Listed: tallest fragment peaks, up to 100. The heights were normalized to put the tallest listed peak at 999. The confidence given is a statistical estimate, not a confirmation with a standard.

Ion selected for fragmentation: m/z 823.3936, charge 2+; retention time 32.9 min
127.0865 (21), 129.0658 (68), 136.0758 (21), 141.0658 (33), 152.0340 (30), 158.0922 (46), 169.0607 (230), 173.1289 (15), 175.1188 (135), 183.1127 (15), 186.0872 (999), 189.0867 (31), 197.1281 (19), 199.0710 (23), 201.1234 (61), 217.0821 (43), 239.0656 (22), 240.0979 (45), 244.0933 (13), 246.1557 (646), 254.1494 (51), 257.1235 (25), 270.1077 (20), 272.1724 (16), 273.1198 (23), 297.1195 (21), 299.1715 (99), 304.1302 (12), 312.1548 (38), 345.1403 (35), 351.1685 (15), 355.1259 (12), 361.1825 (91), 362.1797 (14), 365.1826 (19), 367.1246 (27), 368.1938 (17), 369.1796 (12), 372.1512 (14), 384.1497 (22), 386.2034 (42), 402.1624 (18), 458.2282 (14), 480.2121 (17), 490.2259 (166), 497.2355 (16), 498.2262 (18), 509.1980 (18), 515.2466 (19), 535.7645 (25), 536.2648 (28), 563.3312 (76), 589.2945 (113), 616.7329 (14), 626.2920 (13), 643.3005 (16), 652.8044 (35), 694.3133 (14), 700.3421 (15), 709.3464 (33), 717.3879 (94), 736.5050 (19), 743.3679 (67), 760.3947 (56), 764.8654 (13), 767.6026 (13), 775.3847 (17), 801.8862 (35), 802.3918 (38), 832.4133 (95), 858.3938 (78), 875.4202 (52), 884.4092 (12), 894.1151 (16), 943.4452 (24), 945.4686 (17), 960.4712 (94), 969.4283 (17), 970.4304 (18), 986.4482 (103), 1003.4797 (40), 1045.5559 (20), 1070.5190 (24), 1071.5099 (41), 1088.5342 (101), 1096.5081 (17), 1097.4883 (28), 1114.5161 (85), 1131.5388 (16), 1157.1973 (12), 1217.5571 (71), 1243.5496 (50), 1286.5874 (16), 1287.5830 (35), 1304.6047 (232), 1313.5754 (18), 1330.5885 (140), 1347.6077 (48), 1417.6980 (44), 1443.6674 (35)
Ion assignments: 175.1188 is y1 | 246.1557 is y2 | 361.1825 is y3 | 490.2259 is y4 | 589.2945 is y5 | 760.3947 is y6 | 875.4202 is y7 | 1003.4797 is y8 | 1131.5388 is y9 | 1347.6077 is y11 | 186.0872 is b2 | 299.1715 is b3 | 386.2034 is b4 | 515.2466 is b5 | 643.3005 is b6 | 743.3679 is y6-NH3 | 858.3938 is y7-NH3 | 986.4482 is y8-NH3 | 1114.5161 is y9-NH3 | 1243.5496 is y10-NH3 | 1330.5885 is y11-NH3 | 1443.6674 is y12-NH3 | 169.0607 is b2-NH3 | 368.1938 is b4-H2O | 369.1796 is b4-NH3 | 497.2355 is b5-H2O | 158.0922 is a2 | 173.1289 is internal-IS-CO | 183.1127 is internal-IS-H2O | 189.0867 is internal-SE-CO | 199.0710 is internal-SE-H2O | 201.1234 is internal-IS | 217.0821 is internal-SE | 244.0933 is internal-QD | 257.1235 is internal-QQ | 345.1403 is internal-SEQ | 372.1512 is internal-QQD
Call: GQISEQQDK[+43.0058]VEDAR
Match confidence: high
Mods: carbamylation on K9 | Error: +1.4 ppm | Matched intensity: 64% | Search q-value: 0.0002 | From protein: PRP6 pre-mRNA processing factor 6 (PTSG_00931, F2TXX0) | Taxon: Salpingoeca rosetta | Residues the ladder does not order: G1-Q2

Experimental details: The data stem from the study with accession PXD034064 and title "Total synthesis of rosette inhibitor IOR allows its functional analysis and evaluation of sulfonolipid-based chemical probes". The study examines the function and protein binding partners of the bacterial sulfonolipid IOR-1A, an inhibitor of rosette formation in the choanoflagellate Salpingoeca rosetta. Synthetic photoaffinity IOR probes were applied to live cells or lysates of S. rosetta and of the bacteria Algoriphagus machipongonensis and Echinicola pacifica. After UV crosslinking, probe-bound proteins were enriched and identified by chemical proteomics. Protease: trypsin.